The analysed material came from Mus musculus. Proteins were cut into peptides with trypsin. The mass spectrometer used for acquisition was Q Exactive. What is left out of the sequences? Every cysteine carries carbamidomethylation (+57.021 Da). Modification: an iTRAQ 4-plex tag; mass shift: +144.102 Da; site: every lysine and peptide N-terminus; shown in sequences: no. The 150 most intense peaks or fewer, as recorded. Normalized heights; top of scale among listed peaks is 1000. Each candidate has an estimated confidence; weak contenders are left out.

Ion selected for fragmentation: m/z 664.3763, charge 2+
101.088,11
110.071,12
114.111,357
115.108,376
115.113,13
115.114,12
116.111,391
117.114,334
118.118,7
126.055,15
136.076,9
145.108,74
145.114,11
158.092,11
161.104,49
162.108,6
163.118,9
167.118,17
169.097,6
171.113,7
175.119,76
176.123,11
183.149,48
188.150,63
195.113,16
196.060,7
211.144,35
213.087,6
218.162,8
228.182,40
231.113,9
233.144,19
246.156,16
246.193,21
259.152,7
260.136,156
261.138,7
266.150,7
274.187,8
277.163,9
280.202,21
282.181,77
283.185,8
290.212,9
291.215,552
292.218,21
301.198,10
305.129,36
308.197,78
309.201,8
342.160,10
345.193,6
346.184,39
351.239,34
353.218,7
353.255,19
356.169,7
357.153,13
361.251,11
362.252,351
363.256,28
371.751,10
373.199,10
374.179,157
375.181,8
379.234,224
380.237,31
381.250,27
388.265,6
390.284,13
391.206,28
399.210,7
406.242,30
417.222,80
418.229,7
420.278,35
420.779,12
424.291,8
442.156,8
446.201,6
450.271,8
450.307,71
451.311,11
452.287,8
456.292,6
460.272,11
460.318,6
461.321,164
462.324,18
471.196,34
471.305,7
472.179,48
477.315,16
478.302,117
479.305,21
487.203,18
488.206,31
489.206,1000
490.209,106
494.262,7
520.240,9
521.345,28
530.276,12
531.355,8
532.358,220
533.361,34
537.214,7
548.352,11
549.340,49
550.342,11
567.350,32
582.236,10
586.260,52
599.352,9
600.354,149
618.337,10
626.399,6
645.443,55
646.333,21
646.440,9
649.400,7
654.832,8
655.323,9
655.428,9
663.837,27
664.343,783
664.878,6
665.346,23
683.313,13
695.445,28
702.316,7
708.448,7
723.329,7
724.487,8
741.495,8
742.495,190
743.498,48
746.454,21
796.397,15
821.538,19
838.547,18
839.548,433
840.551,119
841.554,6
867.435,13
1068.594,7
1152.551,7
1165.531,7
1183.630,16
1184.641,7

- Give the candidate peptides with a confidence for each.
  DNDPPIAVAK
Estimated probability: 0.99

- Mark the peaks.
  291.22 → y(1) +K
362.25 → y(2) +A
461.32 → y(3) +V
532.36 → y(4) +A
645.44 → y(5) +I
742.50 → y(6) +P
371.75 → y(6)^2
839.55 → y(7) +P
420.28 → y(7)^2
260.14 → b(1) +D
374.18 → b(2) +N
489.21 → b(3) +D
586.26 → b(4) +P
683.31 → b(5) +P
796.40 → b(6) +I
867.44 → b(7) +A
274.19 → y(1)-NH3
356.17 → b(2)-H2O
357.15 → b(2)-NH3
471.20 → b(3)-H2O
472.18 → b(3)-NH3
346.18 → a(2)
167.12 → PP-CO internal
171.11 → AV internal
183.15 → PI-CO internal
195.11 → PP internal
211.14 → PI internal
213.09 → DP internal
282.18 → PIA internal
308.20 → PPI internal
379.23 → PPIA internal
381.25 → PIAV internal
452.29 → PIAVA internal
478.30 → PPIAV internal
549.34 → PPIAVA internal
145.11 → intact tag
114.11 → reporter ion
115.11 → reporter ion
115.11 → reporter ion
115.11 → reporter ion
116.11 → reporter ion
117.11 → reporter ion
118.12 → reporter ion 13C
261.14 → b(1) 13C
283.19 → PIA internal 13C
292.22 → y(1) 13C
309.20 → PPI internal 13C
363.26 → y(2) 13C
375.18 → b(2) 13C
380.24 → PPIA internal 13C
420.78 → y(7)^2 13C
462.32 → y(3) 13C
479.31 → PPIAV internal 13C
490.21 → b(3) 13C
533.36 → y(4) 13C
550.34 → PPIAVA internal 13C
743.50 → y(6) 13C
840.55 → y(7) 13C
841.55 → y(7) 13C2

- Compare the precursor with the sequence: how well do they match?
  Calc. m/z 664.3766, error -0.5 ppm.

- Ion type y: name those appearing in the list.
  y1, y2, y3, y4, y5, y6 and y7.

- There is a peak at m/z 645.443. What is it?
  The annotation at m/z 645.443 is y(5), which stands for the last 5 residues (IAVAK), charge 1+.

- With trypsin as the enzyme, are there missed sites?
  Zero.